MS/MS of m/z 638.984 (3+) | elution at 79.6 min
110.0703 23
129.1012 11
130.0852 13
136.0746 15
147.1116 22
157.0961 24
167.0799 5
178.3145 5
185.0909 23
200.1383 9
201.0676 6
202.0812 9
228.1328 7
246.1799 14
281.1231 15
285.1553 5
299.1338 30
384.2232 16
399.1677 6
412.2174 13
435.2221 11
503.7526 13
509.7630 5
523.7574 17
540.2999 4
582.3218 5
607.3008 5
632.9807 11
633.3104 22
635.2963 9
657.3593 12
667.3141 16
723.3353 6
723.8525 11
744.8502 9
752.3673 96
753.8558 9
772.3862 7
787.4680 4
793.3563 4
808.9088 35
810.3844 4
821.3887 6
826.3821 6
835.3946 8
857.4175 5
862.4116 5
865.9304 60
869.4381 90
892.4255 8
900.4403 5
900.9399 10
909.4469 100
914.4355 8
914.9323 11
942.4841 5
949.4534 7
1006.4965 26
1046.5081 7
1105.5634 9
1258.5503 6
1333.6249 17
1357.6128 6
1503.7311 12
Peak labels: 147.1116 = y1 +K; 246.1799 = y2 +V; 657.3593 = y5 +FTY; 772.3862 = y6 +D; 869.4381 = y7 +P; 435.2221 = y7++; 1006.4965 = y8 +H; 503.7526 = y8++; 1105.5634 = y9 +V; 1333.6249 = y10 +C(+125.05); 667.3141 = y10++; 723.8525 = y11++ +L; 1503.7311 = y12 +G; 752.3673 = y12++; 808.9088 = y13++ +L; 865.9304 = y14++ +N; 185.0909 = b2 +PS; 299.1338 = b3 +N; 412.2174 = b4 +L; 582.3218 = b6 +GL; 810.3844 = b7 +C(+125.05); 909.4469 = b8 +V; 1046.5081 = b9 +H; 523.7574 = b9++; 753.8558 = b13++; 129.1012 = y1-H2O; 130.0852 = y1-NH3; 857.4175 = y14-NH3++; 900.4403 = y15-H2O++; 900.9399 = y15-NH3++; 167.0799 = b2-H2O; 281.1231 = b3-H2O; 793.3563 = b7-NH3; 892.4255 = b8-NH3; 744.8502 = b13-H2O++; 826.3821 = b14-H2O++; 157.0961 = a2; 384.2232 = a4; 632.9807 = precursor-H2O+++; 633.3104 = precursor-NH3+++; 200.1383 = NL-CO internal; 202.0812 = SN internal; 228.1328 = NL internal; 285.1553 = NLG internal; 399.1677 = GLC(+125.05) internal; 723.3353 = PDFTYV internal; 110.0703 = imm. H; 136.0746 = imm. Y
Assignment: PSNLGLC(+125.05)VHPDFTYVK [0.99]
Modifications: N-ethylmaleimide on C7
Theoretical neutral mass: 1913.9346 Da
Bonds covered: 13 of 15
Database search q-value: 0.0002
Observed mass: 1913.930 Da
Order not shown by the fragments: P1-S2, F12-T13

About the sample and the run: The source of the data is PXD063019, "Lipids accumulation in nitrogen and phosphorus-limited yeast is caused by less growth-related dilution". The study covers Yarrowia lipolytica and Rhodotorula toruloides. Experimental condition: strain: IFO0880; material: cells; method: label-free data-dependent acquisition, Orbitrap Fusion Lumos. Enzyme: trypsin. Fragmentation technique: HCD.